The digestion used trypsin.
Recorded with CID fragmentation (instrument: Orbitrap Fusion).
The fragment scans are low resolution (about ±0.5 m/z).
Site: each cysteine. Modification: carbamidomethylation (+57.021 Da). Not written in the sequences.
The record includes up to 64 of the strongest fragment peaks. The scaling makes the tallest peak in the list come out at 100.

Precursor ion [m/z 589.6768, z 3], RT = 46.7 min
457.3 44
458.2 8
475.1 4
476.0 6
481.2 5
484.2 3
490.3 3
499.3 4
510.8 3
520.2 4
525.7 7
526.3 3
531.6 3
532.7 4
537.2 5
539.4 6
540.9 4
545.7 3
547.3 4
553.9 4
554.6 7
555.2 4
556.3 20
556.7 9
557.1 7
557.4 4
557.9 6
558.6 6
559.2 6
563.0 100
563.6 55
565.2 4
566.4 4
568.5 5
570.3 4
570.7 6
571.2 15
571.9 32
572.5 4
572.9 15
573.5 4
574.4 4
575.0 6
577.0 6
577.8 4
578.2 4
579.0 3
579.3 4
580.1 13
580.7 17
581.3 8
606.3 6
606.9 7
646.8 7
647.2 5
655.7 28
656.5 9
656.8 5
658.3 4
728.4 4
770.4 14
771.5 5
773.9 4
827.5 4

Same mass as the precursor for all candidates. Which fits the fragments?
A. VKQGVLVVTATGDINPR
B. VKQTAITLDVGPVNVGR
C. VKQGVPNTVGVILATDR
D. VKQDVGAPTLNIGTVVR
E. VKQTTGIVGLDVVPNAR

(E)
How many b and y ions does each candidate match? 4 for A, 4 for B, 3 for C, 5 for D and 12 for E.

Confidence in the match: 99%
Assignments: {"457.3": "y(4) or b(4)", "655.7": "y(13)++ or b(13)++", "556.3": "y(5)", "770.4": "y(7)", "556.7": "b(11)++ or y(16)+++", "771.5": "y(7) M+1", "827.5": "b(8)"}